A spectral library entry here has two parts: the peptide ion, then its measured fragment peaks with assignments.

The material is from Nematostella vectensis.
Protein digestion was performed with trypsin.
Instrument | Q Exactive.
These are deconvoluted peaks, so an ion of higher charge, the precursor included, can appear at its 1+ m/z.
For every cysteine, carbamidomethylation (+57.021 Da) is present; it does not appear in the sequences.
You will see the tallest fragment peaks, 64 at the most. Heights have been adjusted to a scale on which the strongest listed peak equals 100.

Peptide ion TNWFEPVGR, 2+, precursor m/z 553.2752
84.045 [14] imm. E-H2O; 84.081 [16]; 86.097 [88]; 87.056 [5] imm. N
101.071 [7]; 102.055 [7] imm. E; 104.053 [15]; 110.072 [11]
113.035 [9]; 120.081 [33] imm. F; 127.087 [6]; 129.066 [21]
129.102 [21]; 130.065 [10]; 130.086 [5]; 132.081 [5]
136.076 [22]; 144.048 [8]; 147.113 [10]; 159.092 [72] imm. W
169.134 [6] PV-CO internal; 170.060 [8]; 171.077 [12]; 172.072 [11]
173.128 [6]; 175.119 [19] y1; 181.061 [10]; 183.150 [9]
185.164 [7]; 187.087 [5]; 188.102 [9] a2; 197.129 [8] PV internal
198.087 [6] b2-H2O; 199.072 [13] b2-NH3; 199.180 [15]; 201.123 [7]
202.065 [9]; 211.144 [5]; 213.159 [7]; 216.098 [75] b2
223.107 [7]; 232.113 [5]; 232.140 [7] y2; 242.666 [5]
273.134 [5]; 289.132 [6]; 306.161 [11]; 317.128 [5]
385.150 [8] b3-NH3; 402.176 [17] b3; 410.251 [5] y4-H2O; 411.236 [6] y4-NH3
428.261 [100] y4; 484.323 [12]; 504.225 [10]; 539.297 [10] y5-H2O
557.304 [57] y5; 704.372 [88] y6; 722.362 [6]; 723.359 [11]
819.456 [6]; 873.425 [16] y7-NH3; 890.451 [59] y7; 1104.633 [54]
Probability: 99%

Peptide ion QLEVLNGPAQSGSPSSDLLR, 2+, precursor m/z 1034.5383
169.133 [4]; 175.119 [15] y1; 196.144 [4]; 197.128 [14]
214.155 [12] a2; 224.140 [6] b2-H2O; 225.123 [10] b2-NH3; 228.134 [5] LN internal
229.118 [7] EV internal; 242.150 [23] b2; 243.133 [6] LE internal; 288.202 [5] y2
296.196 [5]; 297.155 [4] PAQ internal; 342.201 [5] LEV internal; 353.182 [11] b3-H2O
354.166 [25] b3-NH3; 371.192 [39] b3; 401.287 [19] y3; 425.240 [10]
442.264 [4] a4; 452.250 [15] b4-H2O; 453.235 [31] b4-NH3; 470.261 [21] b4
478.278 [5]; 479.277 [7]; 516.309 [4] y4; 565.333 [4] b5-H2O
566.313 [8] b5-NH3; 583.349 [8] b5; 591.362 [8]; 592.366 [13]
603.342 [5] y5; 679.370 [4] b6-H2O; 680.358 [4] b6-NH3; 697.388 [6] b6
737.385 [16] b7-NH3; 743.370 [3] y15²⁺; 787.431 [54] y7; 815.317 [4]
874.464 [13] y8; 915.582 [5]; 931.482 [35] y9; 976.481 [6]
1017.015 [12]; 1018.515 [74] y10; 1027.013 [6]; 1129.543 [9] y11-NH3
1146.572 [21] y11; 1177.595 [4] b12-NH3; 1217.605 [4] y12; 1220.591 [4]
1314.665 [74] y13; 1353.659 [10] y14-H2O; 1371.685 [100] y14; 1468.707 [19] y15-NH3
1485.730 [86] y15; 1513.773 [4]; 1581.775 [4] y16-NH3; 1582.801 [4]
1598.842 [36]; 1600.825 [9]; 1697.862 [6] y17; 2050.051 [59]
Probability: 99%